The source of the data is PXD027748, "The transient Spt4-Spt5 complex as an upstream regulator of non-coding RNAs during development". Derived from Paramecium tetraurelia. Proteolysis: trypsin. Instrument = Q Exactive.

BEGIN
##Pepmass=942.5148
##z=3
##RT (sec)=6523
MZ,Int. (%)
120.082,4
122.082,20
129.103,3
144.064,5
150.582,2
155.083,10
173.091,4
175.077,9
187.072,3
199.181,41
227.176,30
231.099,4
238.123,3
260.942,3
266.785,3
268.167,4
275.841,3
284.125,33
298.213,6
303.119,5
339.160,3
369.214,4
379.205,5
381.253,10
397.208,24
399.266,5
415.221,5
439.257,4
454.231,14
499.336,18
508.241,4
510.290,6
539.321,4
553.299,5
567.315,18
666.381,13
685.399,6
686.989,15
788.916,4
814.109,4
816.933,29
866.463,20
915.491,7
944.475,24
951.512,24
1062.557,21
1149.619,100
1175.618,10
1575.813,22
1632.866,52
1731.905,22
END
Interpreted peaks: y4 499.336, y6 685.399, y8 915.491, y9 1062.557, y14 1575.813, y15 1632.866, y15^2+ 816.933, y16 1731.905, y16^2+ 866.463, y18^2+ 951.512, y22^2+ 1149.619, b2 227.176, b3 298.213, b4 399.266, b4-H2O 381.253, b5-H2O 510.290, a2 199.181, int(PG) 155.083, int(AT) 173.091, int(GE) 187.072, int(TE) 231.099, int(EPG) 284.125, int(PGEI) 397.208, int(IATE) 415.221, int(PGEIG) 454.231, int(PGEIGI) 567.315, Imm-F 120.082
Likeliest peptide: IIATEPGEIGIVGPTTTLFTEGEPVKR, good
Precursor error: +0.1 ppm
Cleavages seen: 12 of 26
Observed mass: 2824.523 Da
Residues whose order the peaks leave open: P6-I9, G10-I11, P14-L18, T20-E21, G22-E23, P24-R27